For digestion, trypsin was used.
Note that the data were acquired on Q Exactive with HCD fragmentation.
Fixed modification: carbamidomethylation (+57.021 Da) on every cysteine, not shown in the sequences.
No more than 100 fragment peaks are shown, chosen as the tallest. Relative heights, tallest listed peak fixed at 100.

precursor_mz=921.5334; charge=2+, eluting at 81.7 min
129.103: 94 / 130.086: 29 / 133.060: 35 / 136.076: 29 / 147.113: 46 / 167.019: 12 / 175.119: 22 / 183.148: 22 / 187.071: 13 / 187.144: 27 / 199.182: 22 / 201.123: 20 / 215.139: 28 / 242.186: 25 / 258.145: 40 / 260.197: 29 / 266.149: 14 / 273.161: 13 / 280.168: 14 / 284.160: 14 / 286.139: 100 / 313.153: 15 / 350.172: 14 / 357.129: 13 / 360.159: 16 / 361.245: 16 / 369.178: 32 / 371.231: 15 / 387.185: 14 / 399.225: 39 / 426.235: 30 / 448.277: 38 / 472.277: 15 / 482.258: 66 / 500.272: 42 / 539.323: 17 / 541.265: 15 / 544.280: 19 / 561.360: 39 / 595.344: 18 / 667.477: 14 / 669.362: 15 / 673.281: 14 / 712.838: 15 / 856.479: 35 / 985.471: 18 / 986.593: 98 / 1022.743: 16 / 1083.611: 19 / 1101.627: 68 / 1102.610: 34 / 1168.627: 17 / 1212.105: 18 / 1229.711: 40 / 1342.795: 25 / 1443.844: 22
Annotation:
y(1) +K: 147.113
y(2) +I: 260.197
y(3) +T: 361.245
y(4) +S: 448.277
y(5) +L: 561.360
y(9): 986.593
y(11) +KD: 1229.711
y(12) +L: 1342.795
y(13) +T: 1443.844
b(3) +N(deam)GL: 286.139
b(4) +I: 399.225
b(5) +T: 500.272
b(8) +LKD: 856.479
b(11) +PTN: 1168.627
y(1)-H2O: 129.103
y(1)-NH3: 130.086
y(2)-H2O: 242.186
y(10)-H2O: 1083.611
b(5)-H2O: 482.258
b(6)-H2O: 595.344
a(3): 258.145
a(4): 371.231
a(5): 472.277
internal-IT-CO: 187.144
internal-LS: 201.123
internal-IT: 215.139
internal-PTN: 313.153
internal-PTNI: 426.235
internal-PTNIL: 539.323
Match: N(deam)GLITLKDPTNILSTIK (almost certain, 98%)
Elemental formula: C82H144N20O27
Calculated monoisotopic mass: 1841.0510 Da
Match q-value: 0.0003
Neutral mass: 1841.052 Da
Residues the ladder does not order: N1-L3, K7-D8, P9-N11